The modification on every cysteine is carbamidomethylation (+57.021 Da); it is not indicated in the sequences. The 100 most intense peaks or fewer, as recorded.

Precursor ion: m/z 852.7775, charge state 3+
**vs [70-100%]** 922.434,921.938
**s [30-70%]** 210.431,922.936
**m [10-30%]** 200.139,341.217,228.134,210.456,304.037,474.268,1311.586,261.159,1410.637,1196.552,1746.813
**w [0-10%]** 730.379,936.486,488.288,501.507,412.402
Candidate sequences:
1) NLLFLLPPTHVDMETFVDEIGR, probability 0.90
Formula: C117H182N28O34S | Monoisotopic mass: 2555.3094 Da | Bonds covered: 9 of 21 | Measured neutral mass: 2555.311 Da | Residues the ladder does not order: N1-L2, P7-H10, M13-E14, T15-D18, E19-R22
Annotated peaks:
y4	474.268
y8	936.486
y10	1196.552
y11	1311.586
y12	1410.637
y16++	921.938
b2	228.134
b3	341.217
b4	488.288
a2	200.139
int(LF)	261.159
y16++ iso1	922.434
y16++ iso2	922.936

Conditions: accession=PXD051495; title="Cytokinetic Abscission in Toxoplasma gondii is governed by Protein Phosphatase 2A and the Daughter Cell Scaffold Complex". Biological source: Toxoplasma gondii. Protein digestion was performed with trypsin. Measurements were performed with Q Exactive HF as the instrument.